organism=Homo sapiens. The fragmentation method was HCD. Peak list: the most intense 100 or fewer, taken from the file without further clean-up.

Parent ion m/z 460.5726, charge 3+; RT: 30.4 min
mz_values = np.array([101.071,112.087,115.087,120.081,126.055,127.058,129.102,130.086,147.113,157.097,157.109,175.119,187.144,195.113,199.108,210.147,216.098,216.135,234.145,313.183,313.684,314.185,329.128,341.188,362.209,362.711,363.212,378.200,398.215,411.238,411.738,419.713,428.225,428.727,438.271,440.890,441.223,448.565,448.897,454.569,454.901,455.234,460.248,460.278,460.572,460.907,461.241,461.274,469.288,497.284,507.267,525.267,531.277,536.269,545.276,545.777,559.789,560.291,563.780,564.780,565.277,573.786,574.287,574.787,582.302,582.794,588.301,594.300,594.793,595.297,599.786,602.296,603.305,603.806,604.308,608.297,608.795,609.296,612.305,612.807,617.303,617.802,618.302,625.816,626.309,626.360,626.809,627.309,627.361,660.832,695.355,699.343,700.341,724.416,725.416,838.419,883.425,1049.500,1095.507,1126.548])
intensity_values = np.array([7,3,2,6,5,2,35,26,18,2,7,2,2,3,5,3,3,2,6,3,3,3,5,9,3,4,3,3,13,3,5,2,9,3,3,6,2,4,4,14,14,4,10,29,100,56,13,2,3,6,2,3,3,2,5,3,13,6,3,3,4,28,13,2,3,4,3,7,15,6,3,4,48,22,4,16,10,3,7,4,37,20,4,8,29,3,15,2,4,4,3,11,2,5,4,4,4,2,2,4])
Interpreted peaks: [(112.087, "imm. R-NH3"), (120.081, "imm. F"), (129.102, "y1-H2O"), (130.086, "y1-NH3"), (147.113, "y1"), (157.097, "int(GV)"), (216.135, "y2-H2O"), (234.145, "y2"), (378.200, "y4"), (398.215, "b4"), (419.713, "b8-NH3^2+"), (428.225, "b8^2+"), (428.727, "b8^2+ iso1"), (454.569, "precursor-H2O^3+"), (454.901, "precursor-H2O^3+ iso1"), (455.234, "precursor-H2O^3+ iso2"), (460.572, "precursor^3+"), (460.907, "precursor^3+ iso1"), (461.241, "precursor^3+ iso2"), (469.288, "a5"), (497.284, "b5"), (525.267, "y5"), (536.269, "b10-H2O^2+"), (545.276, "b10^2+"), (545.777, "b10^2+ iso1"), (563.780, "y11^2+"), (564.780, "b11-H2O^2+"), (565.277, "b11-NH3^2+"), (573.786, "b11^2+"), (574.287, "b11^2+ iso1"), (574.787, "b11^2+ iso2"), (603.305, "y12-H2O^2+"), (603.806, "y12-H2O^2+ iso1"), (604.308, "y12-H2O^2+ iso2"), (608.297, "b12-H2O^2+"), (608.795, "b12-H2O^2+ iso1"), (609.296, "b12-H2O^2+ iso2"), (612.305, "y12^2+"), (612.807, "y12^2+ iso1"), (617.303, "b12^2+"), (617.802, "b12^2+ iso1"), (618.302, "b12^2+ iso2"), (699.343, "b7"), (700.341, "b7 iso1"), (838.419, "b8-NH3"), (883.425, "y8"), (1126.548, "y11")]
Leading candidate: RPSGVSN[+0.9840]RFSGSK (99%)
Formula: C57H94N20O20
Theoretical neutral mass: 1378.6953 Da
Mass error: +0.5 ppm
Stretches of unproven order: S3-G4, S6-N7